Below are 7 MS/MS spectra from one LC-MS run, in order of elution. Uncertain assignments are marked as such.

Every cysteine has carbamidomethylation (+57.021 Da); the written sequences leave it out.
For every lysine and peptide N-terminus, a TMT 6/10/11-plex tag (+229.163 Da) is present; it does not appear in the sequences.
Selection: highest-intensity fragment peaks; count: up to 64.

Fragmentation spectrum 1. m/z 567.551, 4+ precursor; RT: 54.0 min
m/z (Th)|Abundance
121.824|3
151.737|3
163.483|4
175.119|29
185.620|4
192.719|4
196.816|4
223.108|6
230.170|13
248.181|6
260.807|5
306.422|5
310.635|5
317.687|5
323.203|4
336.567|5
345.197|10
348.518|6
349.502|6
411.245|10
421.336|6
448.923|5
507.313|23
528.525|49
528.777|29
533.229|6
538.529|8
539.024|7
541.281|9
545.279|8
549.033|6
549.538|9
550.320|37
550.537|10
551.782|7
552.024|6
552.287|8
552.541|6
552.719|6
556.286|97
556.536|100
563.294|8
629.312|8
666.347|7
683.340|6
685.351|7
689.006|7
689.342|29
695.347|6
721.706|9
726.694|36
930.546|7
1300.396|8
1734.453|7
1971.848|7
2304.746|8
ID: unidentified

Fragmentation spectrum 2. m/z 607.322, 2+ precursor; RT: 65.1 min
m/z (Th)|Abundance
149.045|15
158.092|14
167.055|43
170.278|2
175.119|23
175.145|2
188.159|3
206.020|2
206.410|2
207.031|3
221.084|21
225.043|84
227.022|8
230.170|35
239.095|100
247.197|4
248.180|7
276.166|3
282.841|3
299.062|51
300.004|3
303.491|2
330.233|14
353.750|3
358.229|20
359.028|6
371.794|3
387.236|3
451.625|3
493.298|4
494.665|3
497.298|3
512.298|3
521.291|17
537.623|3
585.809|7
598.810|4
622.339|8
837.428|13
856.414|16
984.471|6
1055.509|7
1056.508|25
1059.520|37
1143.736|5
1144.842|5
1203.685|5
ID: QYTSQTTR, 80%
Annotated peaks: y1-NH3 = 158.092, y1 = 175.119, whole tag = 230.170, y2 = 276.166, a1 = 330.233, b1 = 358.229, a2 = 493.298, b2 = 521.291, p-NH3^2 = 598.810, b3 = 622.339, b5 = 837.428, y7 = 856.414

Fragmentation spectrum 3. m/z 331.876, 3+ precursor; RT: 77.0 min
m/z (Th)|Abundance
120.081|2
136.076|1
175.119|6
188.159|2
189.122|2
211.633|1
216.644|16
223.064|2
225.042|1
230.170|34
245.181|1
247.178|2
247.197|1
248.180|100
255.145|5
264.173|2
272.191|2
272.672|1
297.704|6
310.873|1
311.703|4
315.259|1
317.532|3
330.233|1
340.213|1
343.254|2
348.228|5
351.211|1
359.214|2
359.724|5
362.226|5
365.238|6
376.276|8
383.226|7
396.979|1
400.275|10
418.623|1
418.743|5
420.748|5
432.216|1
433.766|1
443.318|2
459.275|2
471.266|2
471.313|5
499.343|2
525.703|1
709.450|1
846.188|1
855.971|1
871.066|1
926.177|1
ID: unidentified

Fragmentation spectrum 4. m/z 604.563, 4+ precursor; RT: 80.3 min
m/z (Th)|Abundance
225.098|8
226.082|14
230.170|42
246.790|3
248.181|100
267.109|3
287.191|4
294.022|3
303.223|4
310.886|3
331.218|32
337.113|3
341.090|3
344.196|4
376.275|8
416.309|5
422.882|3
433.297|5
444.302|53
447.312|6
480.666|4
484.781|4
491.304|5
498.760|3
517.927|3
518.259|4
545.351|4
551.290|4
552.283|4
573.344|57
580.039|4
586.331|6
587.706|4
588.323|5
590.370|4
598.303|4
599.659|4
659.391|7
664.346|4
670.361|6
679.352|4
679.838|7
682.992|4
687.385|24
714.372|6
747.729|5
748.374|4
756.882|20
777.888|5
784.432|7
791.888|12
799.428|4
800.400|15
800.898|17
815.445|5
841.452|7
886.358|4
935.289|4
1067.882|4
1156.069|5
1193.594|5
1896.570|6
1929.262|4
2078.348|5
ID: no reliable match

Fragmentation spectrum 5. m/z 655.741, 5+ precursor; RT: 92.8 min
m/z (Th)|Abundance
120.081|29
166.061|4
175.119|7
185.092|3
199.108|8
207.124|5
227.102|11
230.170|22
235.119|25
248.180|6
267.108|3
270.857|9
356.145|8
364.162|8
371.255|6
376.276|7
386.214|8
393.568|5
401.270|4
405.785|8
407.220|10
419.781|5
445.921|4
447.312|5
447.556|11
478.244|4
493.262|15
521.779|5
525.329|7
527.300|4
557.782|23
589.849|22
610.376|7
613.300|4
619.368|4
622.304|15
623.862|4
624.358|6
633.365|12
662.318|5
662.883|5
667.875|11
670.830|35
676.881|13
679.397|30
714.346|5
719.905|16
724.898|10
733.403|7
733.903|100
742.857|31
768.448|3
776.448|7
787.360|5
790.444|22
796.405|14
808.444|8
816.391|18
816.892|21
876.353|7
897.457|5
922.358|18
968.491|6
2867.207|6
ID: AM(ox)KPPGGESSNLFGSPEEATPSSRPNR, 90%
Formula: C133[13C]8H226N38[15N]2O47S
Protein: Jupiter microtubule associated homolog 2 (JPT2, Q9H910)
Position in protein: 16-42
Annotated peaks: immonium F = 120.081, y1 = 175.119, whole tag = 230.170, PEE internal = 356.145, y3 = 386.214, y7^2 = 407.220, y12^3 = 447.556, y9^2 = 493.262, y10^2 = 557.782, y11-H2O^2 = 613.300, y11^2 = 622.304, y12-NH3^2 = 662.318, y12^2 = 670.830, y13^2 = 714.346, y14^2 = 742.857, y7-NH3 = 796.405, y15^2 = 816.391, y15^2+i = 816.892, y8-NH3 = 897.457, y9-NH3 = 968.491

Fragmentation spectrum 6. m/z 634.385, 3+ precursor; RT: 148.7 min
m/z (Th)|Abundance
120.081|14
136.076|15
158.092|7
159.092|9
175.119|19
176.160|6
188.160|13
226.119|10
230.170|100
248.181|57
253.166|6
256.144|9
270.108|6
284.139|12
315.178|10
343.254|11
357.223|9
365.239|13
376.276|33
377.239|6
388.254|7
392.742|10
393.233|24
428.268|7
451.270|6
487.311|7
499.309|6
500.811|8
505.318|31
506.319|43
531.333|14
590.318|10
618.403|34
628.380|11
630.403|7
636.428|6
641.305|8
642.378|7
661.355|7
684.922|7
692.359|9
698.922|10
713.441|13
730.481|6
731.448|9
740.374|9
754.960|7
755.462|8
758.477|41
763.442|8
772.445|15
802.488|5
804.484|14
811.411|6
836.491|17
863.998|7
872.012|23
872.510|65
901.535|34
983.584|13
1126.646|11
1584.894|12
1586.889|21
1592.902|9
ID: YLIRPQPWLEK, 99%
Formula: C86[13C]8H147N19[15N]2O20
Protein: Alpha-(1,6)-fucosyltransferase (FUT8, Q9BYC5)
Position in protein: 334-344
Annotated peaks: immonium Y = 136.076, immonium W = 159.092, PQ internal = 226.119, whole tag = 230.170, y2^2 = 253.166, PW-CO internal = 256.144, PW internal = 284.139, a1 = 365.239, y1 = 376.276, b4^2 = 388.254, b1 = 393.233, b5-NH3^2 = 428.268, y5^2 = 451.270, y2-H2O = 487.311, b6^2 = 500.811, y2 = 505.318, b2 = 506.319, y3 = 618.403, p-H2O^3 = 628.380, b8^2 = 642.378, b9^2 = 698.922, y10^2 = 754.960, y10^2+i = 755.462, b4-NH3 = 758.477, b10^2 = 763.442, y4 = 804.484, y5 = 901.535, b6-NH3 = 983.584, y7 = 1126.646

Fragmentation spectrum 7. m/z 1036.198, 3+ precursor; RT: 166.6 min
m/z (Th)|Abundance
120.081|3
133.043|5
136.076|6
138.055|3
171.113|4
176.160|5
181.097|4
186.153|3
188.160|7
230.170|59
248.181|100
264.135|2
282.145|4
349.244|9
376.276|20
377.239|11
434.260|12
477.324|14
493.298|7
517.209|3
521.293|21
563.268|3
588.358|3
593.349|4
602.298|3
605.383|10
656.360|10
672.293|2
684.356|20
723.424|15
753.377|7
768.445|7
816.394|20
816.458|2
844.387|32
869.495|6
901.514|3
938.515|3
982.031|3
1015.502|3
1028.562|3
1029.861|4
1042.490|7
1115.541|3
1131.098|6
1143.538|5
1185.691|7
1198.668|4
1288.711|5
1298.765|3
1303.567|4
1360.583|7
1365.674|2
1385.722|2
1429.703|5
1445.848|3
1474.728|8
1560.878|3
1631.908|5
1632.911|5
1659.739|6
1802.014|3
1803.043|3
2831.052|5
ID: unidentified

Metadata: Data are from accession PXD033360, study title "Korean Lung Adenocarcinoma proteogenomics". This one is from Homo sapiens. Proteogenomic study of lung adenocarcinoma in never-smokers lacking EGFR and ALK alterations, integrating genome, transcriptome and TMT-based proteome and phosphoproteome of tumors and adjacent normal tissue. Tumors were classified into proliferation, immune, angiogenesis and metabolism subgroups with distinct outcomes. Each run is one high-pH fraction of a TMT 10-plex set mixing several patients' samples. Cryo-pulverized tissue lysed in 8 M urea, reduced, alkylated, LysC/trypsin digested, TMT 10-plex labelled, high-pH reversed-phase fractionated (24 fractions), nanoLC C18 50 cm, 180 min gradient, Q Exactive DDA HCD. Conditions of this sample: material: lung tissue; clinical group: never-smoker lung adenocarcinoma without EGFR or ALK alteration; extract: tryptic peptides, high-pH reversed-phase fraction, global proteome; fraction: 2. Digestion protease: trypsin. The instrument in this experiment was Q Exactive; ions were fragmented by HCD.